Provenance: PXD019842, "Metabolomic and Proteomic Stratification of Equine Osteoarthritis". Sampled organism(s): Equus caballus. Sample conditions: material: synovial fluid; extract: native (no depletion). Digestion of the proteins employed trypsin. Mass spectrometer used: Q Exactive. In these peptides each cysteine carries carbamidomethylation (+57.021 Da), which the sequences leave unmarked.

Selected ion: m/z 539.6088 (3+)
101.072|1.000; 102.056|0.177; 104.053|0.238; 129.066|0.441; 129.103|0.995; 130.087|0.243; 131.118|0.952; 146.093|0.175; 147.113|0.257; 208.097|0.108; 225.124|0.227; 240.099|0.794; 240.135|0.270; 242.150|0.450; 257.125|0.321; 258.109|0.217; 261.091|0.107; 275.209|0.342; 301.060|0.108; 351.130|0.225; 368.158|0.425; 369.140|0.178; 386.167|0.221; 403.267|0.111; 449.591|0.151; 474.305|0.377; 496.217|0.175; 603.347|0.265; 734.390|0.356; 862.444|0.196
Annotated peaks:
147.113,y1 +K
275.209,y2 +K
403.267,y3 +Q
474.305,y4 +A
603.347,y5 +E
734.390,y6 +M
862.444,y7 +Q
242.150,b2 +LQ
129.103,y1-18
130.087,y1-17
225.124,b2-17
368.158,internal QEQ-18
386.167,internal QEQ
101.072,Imm-Q
102.056,Imm-E
104.053,Imm-M
Hits: {"LQEQQQQMEAQKK": "99%"}
Modified residues: none
Calculated monoisotopic mass: 1615.7988 Da
Cleavages seen: 8 of 12